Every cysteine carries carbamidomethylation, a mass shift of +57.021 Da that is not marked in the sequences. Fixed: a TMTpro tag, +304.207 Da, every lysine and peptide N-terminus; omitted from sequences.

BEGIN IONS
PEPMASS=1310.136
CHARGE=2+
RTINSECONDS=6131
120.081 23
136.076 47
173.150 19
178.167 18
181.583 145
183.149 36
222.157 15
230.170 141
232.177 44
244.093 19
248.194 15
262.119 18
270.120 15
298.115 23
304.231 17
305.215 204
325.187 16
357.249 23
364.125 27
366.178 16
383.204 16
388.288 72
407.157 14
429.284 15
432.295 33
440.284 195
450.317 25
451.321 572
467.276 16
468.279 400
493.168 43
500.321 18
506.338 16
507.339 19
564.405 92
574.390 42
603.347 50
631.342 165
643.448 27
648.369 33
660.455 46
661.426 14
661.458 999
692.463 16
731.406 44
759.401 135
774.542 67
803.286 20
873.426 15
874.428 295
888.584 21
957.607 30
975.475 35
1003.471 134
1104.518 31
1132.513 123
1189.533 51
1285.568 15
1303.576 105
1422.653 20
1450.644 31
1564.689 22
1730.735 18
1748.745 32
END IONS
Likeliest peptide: YYQDEEGNFNS(+79.97)NIPIK - 99%
Mods: phosphorylation on S11; Calculated mass: 2618.2551 Da; Backbone bonds with an ion: 15 of 15; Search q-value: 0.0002; Protein match: Copper-transporting ATPase (PF3D7_0904900, Q8I3A0); Species: Plasmodium falciparum; Precursor neutral mass: 2618.257 Da; Order not fixed by the main ion series: none
Peak annotations:
* 120.081 = imm F
* 136.076 = imm Y
* 244.093 = internal QD
* 262.119 = internal NF
* 305.215 = tag ion
* 325.187 = internal NIP
* 407.157 = internal YQD
* 440.284 = a1
* 451.321 = y1
* 468.279 = b1
* 564.405 = y2
* 603.347 = a2
* 631.342 = b2
* 643.448 = y3-H2O
* 661.458 = y3
* 731.406 = a3
* 759.401 = b3
* 774.542 = y4
* 873.426 = y12++
* 874.428 = b4
* 888.584 = y5
* 957.607 = y6-H3PO4
* 975.475 = a5
* 1003.471 = b5
* 1104.518 = a6
* 1132.513 = b6
* 1189.533 = b7
* 1285.568 = b8-H2O
* 1303.576 = b8
* 1422.653 = a9
* 1450.644 = b9
* 1564.689 = b10

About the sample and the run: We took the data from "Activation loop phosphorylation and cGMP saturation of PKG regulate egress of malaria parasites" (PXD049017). Sample species: Plasmodium falciparum 3D7. Conditions of this sample: strain: 3D7; material: schizonts; treatment: compound 2 for 2 h then washout for 15 min; extract: phosphopeptides (SMOAC TiO2 and Fe-NTA), high pH reversed-phase fraction; tmt mix: PKG-GFP control, pkg T695A and pkg T695E lines (rapamycin treated), 3 biological x 2 technical replicates; fraction: 4. Cleaved with trypsin. Tandem mass spectra were obtained on Orbitrap Eclipse by means of HCD fragmentation.